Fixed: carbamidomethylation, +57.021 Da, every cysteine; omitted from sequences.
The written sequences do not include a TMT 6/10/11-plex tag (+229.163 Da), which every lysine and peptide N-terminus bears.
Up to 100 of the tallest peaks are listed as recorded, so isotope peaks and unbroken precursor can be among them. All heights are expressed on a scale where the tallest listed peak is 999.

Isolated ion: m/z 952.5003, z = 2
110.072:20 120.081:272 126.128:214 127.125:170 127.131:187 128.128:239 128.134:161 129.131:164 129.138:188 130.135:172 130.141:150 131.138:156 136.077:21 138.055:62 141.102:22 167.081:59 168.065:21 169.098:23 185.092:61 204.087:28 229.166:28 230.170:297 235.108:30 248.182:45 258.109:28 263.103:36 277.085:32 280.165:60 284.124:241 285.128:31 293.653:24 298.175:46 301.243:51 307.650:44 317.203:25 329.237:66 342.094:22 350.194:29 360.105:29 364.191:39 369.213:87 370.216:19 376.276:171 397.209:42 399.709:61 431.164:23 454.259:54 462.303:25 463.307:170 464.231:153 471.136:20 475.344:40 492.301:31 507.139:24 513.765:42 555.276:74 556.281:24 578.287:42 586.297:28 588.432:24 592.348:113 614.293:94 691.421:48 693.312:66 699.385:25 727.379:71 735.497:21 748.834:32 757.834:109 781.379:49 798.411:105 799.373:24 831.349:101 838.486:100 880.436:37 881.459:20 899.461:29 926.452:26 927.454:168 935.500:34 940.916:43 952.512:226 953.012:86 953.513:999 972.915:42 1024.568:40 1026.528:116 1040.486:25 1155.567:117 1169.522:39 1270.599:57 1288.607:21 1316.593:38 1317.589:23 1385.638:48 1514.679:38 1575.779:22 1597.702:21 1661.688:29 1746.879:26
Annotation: 376.276 = y1, 475.344 = y2, 588.432 = y3, 735.497 = y4, 1024.568 = y6, 1575.779 = y10, 329.237 = b1, 492.301 = b2, 781.379 = b4, 880.436 = b5, 1040.486 = b6, 1169.522 = b7, 1316.593 = b8, 301.243 = a1, 952.512 = precursor++, 120.081 = Imm-F, 136.077 = Imm-Y, 230.170 = tag ion, 126.128 = reporter ion, 127.125 = reporter ion, 127.131 = reporter ion, 128.128 = reporter ion, 128.134 = reporter ion, 129.131 = reporter ion, 129.138 = reporter ion, 130.135 = reporter ion, 130.141 = reporter ion, 131.138 = reporter ion, 953.012 = precursor++ M+1, 1317.589 = b8 M+1
Peptide call: VYCEVCEFLVK - 90%
Molecular formula: C81[13C]8H140N16[15N]2O23S2
Matched intensity: 42%
Cleavages seen: 9 of 10
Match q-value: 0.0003
Source protein: Prosaposin (PSAP, P07602)
Organism: Homo sapiens
Neutral mass: 1902.986 Da
Specificity: one end was not made by the enzyme
Residues whose order the peaks leave open: C3-E4

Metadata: Sample source (organism): Homo sapiens. Conditions of this sample: material: vitreous humor. Digestion enzyme: trypsin. The measurements used Orbitrap Exploris 480 as the mass spectrometer and HCD for fragmentation.